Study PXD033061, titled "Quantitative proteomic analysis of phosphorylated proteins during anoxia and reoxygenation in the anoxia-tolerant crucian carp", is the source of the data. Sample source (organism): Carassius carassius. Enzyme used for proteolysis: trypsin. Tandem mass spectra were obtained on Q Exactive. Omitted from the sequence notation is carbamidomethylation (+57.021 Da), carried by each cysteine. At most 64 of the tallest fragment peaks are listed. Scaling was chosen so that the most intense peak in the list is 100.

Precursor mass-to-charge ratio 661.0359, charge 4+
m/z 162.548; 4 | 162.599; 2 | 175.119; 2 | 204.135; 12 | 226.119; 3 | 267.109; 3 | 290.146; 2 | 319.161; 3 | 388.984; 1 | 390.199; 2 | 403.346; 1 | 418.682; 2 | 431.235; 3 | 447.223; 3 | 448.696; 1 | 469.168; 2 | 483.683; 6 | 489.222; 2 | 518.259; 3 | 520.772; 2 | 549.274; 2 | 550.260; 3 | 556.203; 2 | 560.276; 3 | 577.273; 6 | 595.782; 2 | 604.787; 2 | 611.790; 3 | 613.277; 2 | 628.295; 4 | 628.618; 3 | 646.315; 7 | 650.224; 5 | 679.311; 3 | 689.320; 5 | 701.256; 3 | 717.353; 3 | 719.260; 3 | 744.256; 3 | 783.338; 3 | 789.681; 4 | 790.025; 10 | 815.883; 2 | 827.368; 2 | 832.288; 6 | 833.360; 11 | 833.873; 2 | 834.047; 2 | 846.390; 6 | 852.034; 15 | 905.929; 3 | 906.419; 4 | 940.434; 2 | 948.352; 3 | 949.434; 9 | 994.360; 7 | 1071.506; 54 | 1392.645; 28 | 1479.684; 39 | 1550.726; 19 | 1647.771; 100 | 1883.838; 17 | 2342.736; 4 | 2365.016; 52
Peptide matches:
* SGMSDEHSYPASPSHPQEAGAAGADGK (0.99)
Modified residues: none | Molecular formula: C108H161N33O43S | Error: -0.1 ppm | Share of listed intensity explained: 65% | Cleavages seen: 17 of 26 | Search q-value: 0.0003 | Measured neutral mass: 2640.114 Da | Order not shown by the fragments: G2-H7, P13-S14, P16-Q17, G20-A21, G26-K27
Identified fragments:
204.14,y2
226.12,PQ internal
267.11,EH internal
319.16,y3
390.20,y4
447.22,y5
469.17,SDEH internal
518.26,y6
577.27,PASPSH internal
595.78,y13-H2O++
604.79,y13++
628.30,y8-H2O
646.32,y8
717.35,y9
744.26,b7
815.88,y18-NH3++
846.39,y10
852.03,y26+++
905.93,y19++
940.43,y20-H2O++
949.43,y20++
994.36,b9
1071.51,y12
1392.65,y15
1479.68,y16
1550.73,y17
1647.77,y18